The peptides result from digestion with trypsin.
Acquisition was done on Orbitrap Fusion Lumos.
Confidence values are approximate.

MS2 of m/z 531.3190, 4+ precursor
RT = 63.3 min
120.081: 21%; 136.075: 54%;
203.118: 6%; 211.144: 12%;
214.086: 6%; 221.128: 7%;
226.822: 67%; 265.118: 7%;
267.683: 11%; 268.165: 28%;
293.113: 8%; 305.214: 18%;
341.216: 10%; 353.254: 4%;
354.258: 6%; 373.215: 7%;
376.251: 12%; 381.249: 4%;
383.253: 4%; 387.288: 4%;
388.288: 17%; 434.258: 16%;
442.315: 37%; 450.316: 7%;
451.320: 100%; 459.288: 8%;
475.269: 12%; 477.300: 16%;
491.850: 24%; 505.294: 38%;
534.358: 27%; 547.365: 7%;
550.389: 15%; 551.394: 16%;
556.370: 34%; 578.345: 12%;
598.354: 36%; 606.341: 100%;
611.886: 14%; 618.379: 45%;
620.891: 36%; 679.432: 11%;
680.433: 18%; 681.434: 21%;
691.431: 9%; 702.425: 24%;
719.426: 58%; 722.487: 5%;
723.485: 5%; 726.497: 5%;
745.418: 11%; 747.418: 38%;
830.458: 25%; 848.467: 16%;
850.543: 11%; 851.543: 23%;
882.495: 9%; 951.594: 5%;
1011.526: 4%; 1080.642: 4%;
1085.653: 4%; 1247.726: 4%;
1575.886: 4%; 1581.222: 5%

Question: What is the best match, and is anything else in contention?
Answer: (+304.21)-ATEIYEEVK(+304.21)K(+304.21)
Certainty: 0.99

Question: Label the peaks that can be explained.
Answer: 451.32 y_1; 442.32 y_2²⁺; 491.85 y_3²⁺; 556.37 y_4²⁺; 620.89 y_5²⁺; 702.43 y_6²⁺; 376.25 b_1; 477.30 b_2; 606.34 b_3; 719.43 b_4; 882.50 b_5; 1011.53 b_6; 547.37 y_4-H2O²⁺; 611.89 y_5-H2O²⁺; 459.29 b_2-H2O; 578.35 a_3; 691.43 a_4; 265.12 internal-YE-CO; 293.11 internal-YE; 136.08 immonium Y; 305.21 tag ion

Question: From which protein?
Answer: peptidylprolyl isomerase (ppiD, Q6MRQ5), residues 148 to 157.

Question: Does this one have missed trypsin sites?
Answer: 1; cleavage was missed after K9.

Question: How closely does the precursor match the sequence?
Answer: A theoretical m/z of 531.3199 puts the error at -1.6 ppm.

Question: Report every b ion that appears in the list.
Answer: b1, b2, b3, b4, b5 and b6.